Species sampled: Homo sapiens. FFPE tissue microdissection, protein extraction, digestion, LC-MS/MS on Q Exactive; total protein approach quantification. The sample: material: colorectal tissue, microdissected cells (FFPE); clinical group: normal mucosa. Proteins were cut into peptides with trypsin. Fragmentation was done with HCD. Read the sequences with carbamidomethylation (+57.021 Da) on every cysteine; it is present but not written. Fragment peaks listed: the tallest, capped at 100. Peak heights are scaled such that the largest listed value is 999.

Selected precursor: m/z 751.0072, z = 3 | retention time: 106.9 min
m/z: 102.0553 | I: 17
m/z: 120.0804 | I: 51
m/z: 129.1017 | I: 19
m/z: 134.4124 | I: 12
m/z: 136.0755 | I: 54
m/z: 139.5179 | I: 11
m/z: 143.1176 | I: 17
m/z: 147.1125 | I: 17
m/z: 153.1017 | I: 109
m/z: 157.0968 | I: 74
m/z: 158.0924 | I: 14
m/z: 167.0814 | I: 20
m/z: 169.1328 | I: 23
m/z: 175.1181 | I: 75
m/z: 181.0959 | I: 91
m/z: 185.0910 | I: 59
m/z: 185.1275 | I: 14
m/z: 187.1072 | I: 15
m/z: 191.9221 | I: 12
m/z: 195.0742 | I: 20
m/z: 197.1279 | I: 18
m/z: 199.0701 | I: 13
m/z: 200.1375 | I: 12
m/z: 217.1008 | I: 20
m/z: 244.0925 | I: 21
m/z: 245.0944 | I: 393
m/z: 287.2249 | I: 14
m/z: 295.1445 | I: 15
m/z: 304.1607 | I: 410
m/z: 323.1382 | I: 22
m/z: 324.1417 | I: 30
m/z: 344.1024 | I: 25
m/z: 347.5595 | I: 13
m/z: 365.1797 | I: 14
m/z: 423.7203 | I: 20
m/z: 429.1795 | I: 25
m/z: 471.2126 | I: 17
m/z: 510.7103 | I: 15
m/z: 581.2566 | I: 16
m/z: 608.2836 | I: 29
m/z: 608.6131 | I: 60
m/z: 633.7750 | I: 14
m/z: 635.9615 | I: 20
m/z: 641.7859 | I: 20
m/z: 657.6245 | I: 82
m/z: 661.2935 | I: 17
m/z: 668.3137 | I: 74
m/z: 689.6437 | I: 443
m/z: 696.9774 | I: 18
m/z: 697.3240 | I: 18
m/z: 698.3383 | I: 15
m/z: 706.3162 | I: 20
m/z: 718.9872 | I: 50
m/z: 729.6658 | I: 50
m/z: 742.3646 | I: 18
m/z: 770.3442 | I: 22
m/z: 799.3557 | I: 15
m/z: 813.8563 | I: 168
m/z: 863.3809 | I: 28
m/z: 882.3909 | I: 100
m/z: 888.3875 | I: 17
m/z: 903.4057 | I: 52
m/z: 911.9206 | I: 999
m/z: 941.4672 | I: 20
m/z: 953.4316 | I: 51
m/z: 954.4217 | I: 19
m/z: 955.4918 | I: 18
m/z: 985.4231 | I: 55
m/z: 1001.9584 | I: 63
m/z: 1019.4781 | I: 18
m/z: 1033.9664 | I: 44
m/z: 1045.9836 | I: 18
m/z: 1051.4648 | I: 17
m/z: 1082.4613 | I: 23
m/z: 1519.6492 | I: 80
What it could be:
1. PSPM[+15.9949]PVSQECFETLRGDER (confidence 99%)
Modified residues: oxidation on M4
Formula: C93H147N27O34S2
Source protein: Chromogranin-A (CHGA, P10645)
Protein positions: 47-65
Interpreted peaks: {"911.9206": "y15²⁺", "689.6437": "y17³⁺", "304.1607": "y2", "245.0944": "PM[+15.9949] internal", "813.8563": "y13²⁺", "175.1181": "y1", "157.0968": "a2", "1001.9584": "y17-CH4SO²⁺", "185.0910": "b2", "985.4231": "y16²⁺", "903.4057": "y15-NH3²⁺", "953.4316": "y16-CH4SO²⁺", "120.0804": "imm(F)", "1033.9664": "y17²⁺", "863.3809": "y14²⁺", "429.1795": "b4", "169.1328": "PV-CO internal", "770.3442": "y12²⁺", "706.3162": "y11²⁺", "167.0814": "b2-H2O", "641.7859": "y10²⁺", "217.1008": "PM[+15.9949]-CO internal", "423.7203": "y7²⁺", "197.1279": "PV internal", "102.0553": "imm(E)", "187.1072": "VS internal", "158.0924": "y1-NH3", "365.1797": "b4-CH4SO"}